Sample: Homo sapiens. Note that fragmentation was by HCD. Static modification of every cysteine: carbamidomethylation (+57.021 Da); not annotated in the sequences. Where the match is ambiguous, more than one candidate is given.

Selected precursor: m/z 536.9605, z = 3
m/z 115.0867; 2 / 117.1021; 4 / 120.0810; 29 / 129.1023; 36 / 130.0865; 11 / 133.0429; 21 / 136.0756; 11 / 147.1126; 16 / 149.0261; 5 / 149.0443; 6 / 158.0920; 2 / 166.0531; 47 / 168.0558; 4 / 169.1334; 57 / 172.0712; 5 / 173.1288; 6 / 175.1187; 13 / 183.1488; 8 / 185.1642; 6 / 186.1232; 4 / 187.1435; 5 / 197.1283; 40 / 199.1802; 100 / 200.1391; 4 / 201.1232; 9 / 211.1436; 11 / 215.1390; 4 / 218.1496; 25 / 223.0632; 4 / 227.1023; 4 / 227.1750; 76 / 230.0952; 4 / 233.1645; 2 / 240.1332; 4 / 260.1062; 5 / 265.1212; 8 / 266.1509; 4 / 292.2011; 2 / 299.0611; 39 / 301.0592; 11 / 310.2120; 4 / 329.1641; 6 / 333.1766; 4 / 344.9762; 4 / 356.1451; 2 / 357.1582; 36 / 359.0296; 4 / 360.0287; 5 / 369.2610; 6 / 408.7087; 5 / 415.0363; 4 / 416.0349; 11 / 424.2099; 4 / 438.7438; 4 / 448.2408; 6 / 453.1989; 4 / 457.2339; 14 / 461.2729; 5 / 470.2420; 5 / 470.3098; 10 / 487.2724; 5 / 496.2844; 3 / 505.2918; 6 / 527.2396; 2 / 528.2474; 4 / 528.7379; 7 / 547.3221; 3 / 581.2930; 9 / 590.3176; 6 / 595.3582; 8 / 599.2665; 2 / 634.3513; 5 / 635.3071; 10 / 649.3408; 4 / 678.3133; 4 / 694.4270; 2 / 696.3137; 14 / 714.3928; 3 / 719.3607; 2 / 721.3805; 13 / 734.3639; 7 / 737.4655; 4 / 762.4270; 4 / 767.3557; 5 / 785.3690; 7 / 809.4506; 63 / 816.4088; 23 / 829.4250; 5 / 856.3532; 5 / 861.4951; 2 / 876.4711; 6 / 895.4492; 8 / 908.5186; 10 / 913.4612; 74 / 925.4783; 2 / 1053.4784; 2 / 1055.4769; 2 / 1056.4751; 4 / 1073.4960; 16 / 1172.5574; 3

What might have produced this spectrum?
LLLPVCPPEEKDAK
ID confidence: confident, 99%

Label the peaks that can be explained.
a2 199.1802, b2 227.1750, y8 913.4612, y1-H2O 129.1023, PVC internal 357.1582, y2 218.1496, y7 816.4088, Imm-C(cam) 133.0429, y9 1073.4960, y1 147.1126, y8^2 457.2339, y1-NH3 130.0865, y11^2 635.3071, y2-NH3 201.1232, PPEEK internal 581.2930, y8-H2O 895.4492, y9-NH3^2 528.7379, y5 590.3176, LPVC internal 470.2420, y4 461.2729, y7^2 408.7087, y9-NH3 1056.4751, LPV internal 310.2120, y3 333.1766, PPEE internal 453.1989, y9-H2O^2 528.2474, y2-H2O 200.1391, y10 1172.5574, PEE internal 356.1451, y6 719.3607, y9-H2O 1055.4769, PEEKD internal 599.2665